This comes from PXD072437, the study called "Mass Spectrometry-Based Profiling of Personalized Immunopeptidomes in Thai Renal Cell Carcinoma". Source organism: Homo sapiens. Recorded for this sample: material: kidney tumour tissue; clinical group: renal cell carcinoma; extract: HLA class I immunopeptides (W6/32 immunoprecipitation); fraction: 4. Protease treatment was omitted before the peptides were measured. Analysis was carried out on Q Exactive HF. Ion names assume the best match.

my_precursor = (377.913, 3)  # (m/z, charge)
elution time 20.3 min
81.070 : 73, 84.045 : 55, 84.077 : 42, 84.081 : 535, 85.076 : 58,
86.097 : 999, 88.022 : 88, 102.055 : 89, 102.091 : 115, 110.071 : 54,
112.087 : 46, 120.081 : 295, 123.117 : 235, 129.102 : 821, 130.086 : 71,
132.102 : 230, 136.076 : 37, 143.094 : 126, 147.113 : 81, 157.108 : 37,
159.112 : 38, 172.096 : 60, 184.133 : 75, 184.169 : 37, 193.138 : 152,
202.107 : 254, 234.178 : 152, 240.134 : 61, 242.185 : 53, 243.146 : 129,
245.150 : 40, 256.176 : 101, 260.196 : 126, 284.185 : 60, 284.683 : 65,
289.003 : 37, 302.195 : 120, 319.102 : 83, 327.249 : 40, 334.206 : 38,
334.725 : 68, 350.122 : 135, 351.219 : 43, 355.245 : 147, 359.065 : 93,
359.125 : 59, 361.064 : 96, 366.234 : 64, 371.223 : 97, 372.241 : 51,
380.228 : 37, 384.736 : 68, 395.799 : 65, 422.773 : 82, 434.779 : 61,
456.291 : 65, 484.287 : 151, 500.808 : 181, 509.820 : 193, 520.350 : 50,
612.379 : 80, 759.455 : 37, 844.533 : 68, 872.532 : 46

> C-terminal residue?
Leucine or isoleucine (L/I)

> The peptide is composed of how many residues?
Residues: 9.

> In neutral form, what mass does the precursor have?
1130.717 Da, which is the difference m/z − 1.00728 multiplied by 3.

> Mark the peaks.
- y1, 132.102
- y2, 260.196
- y4, 520.350
- b2, 256.176
- b3, 355.245
- b4, 484.287
- b5, 612.379
- b6, 759.455
- b6^2, 380.228
- b7, 872.532
- y2-H2O, 242.185
- b2-NH3^2, 120.081
- b6-H2O^2, 371.223
- a3, 327.249
- a4, 456.291
- a7, 844.533
- p-NH3^3, 372.241
- imm. E-H2O, 84.045
- imm. K-NH3, 84.081
- imm. L/I, 86.097
- imm. E, 102.055
- imm. R-NH3, 112.087

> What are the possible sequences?
#1 RVVEKFLKI, 0.99

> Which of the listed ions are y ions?
y1, y2 and y4.

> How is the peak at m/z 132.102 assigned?
m/z 132.102, ion y1, the last residue (I), charge 1+.

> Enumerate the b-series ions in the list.
b2, b3, b4, b5, b6 and b7.

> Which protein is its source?
Exportin-6 (XPO6, Q96QU8), residues 887 to 895.